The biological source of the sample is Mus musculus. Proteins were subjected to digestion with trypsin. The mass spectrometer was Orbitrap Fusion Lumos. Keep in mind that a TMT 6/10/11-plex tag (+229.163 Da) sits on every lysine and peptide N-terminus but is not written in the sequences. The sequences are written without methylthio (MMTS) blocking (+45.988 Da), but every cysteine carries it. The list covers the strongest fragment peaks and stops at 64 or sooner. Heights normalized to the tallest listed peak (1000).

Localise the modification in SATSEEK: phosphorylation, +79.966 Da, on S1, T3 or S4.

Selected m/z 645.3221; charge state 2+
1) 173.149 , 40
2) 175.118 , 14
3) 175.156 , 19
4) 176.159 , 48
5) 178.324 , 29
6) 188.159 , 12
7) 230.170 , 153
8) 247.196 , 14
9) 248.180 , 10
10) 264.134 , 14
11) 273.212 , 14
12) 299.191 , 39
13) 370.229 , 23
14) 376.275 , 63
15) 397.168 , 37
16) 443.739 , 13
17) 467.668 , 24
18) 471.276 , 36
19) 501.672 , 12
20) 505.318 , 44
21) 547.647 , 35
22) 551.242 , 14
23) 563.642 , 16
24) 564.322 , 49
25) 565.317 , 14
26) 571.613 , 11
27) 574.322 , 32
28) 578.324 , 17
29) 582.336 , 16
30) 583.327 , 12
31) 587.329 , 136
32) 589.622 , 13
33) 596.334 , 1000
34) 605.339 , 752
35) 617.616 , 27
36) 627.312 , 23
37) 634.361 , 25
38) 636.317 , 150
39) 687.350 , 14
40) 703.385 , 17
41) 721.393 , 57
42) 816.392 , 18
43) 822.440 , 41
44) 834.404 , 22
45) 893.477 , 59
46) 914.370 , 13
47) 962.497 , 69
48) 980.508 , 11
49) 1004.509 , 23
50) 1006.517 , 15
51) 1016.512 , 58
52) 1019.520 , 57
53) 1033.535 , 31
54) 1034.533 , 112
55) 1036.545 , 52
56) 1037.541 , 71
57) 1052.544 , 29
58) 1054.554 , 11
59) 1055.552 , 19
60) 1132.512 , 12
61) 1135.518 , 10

The site is S1, and the peptide is written S(+79.97)ATSEEK. The ions b1 at 397.168, y5 at 822.440 and y6 at 893.477 fit S1 and not T3. The fragment evidence, y4 at 721.393, y5 at 822.440 and y6 at 893.477, agrees with S1 but not with S4.

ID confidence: very strong, 99%
Peaks accounted for: 230.170 [intact tag]; 370.229 [b2-98]; 376.275 [y1]; 397.168 [b1]; 471.276 [b3-98]; 505.318 [y2]; 551.242 [b3-18]; 596.334 [prec-98(2+)]; 634.361 [y3]; 636.317 [prec-18(2+)]; 687.350 [b5-98]; 703.385 [y4-18]; 721.393 [y4]; 816.392 [b6-98]; 822.440 [y5]; 893.477 [y6]; 914.370 [b6]